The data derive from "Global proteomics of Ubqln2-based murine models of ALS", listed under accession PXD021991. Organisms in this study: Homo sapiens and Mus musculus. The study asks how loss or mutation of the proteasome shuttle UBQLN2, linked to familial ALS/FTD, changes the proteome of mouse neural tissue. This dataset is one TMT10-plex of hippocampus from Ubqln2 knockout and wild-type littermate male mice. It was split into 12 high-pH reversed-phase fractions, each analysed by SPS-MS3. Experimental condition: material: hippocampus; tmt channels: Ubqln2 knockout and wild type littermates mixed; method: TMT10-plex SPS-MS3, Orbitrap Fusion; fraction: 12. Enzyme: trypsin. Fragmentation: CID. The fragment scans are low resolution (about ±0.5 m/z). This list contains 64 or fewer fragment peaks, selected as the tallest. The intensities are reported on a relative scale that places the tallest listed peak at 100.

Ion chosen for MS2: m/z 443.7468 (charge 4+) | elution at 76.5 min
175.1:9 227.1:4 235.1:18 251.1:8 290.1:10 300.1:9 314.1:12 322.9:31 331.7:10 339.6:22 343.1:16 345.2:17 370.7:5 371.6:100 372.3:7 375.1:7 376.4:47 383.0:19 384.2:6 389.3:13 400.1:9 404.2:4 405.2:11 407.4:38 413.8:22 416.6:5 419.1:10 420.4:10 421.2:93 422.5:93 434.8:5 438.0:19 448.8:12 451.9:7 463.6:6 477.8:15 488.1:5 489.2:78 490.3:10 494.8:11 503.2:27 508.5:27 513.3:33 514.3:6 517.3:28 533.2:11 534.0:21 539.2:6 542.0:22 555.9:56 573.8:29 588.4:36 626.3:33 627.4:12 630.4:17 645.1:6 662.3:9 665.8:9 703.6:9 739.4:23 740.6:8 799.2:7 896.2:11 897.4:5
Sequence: (+229.16)-LVALIHPHQDEDR (prob. 50%); or (+229.16)-IVALIHPHQDEDR (prob. 50%)
Precursor neutral mass: 1770.958 Da
Annotated peaks (first sequence):
175.1 9 y1
227.1 4 unknown
235.1 18 unknown
251.1 8 unknown
290.1 10 y2
300.1 9 unknown
314.1 12 unknown
322.9 31 unknown
331.7 10 y5^2
339.6 22 unknown
343.1 16 b1
345.2 17 y8^3
370.7 5 unknown
371.6 100 unknown
372.3 7 unknown
375.1 7 unknown
376.4 47 unknown
383.0 19 y9^3
384.2 6 unknown
389.3 13 unknown
400.1 9 y6^2
404.2 4 unknown
405.2 11 unknown
407.4 38 unknown
413.8 22 b9^3
416.6 5 unknown
419.1 10 y3
420.4 10 unknown
421.2 93 unknown
422.5 93 unknown
434.8 5 unknown
438.0 19 unknown
448.8 12 y7^2
451.9 7 unknown
463.6 6 unknown
477.8 15 unknown
488.1 5 unknown
489.2 78 unknown
490.3 10 unknown
494.8 11 unknown
503.2 27 unknown
508.5 27 unknown
513.3 33 b3
514.3 6 b3 isotope
517.3 28 y8^2
533.2 11 unknown
534.0 21 y4
539.2 6 unknown
542.0 22 unknown
555.9 56 b8^2
573.8 29 y9^2
588.4 36 unknown
626.3 33 b4
627.4 12 b4 isotope
630.4 17 y10^2
645.1 6 y5-NH3
662.3 9 y5
665.8 9 y11^2
703.6 9 unknown
739.4 23 b5
740.6 8 b5 isotope
799.2 7 y6
896.2 11 y7
897.4 5 unknown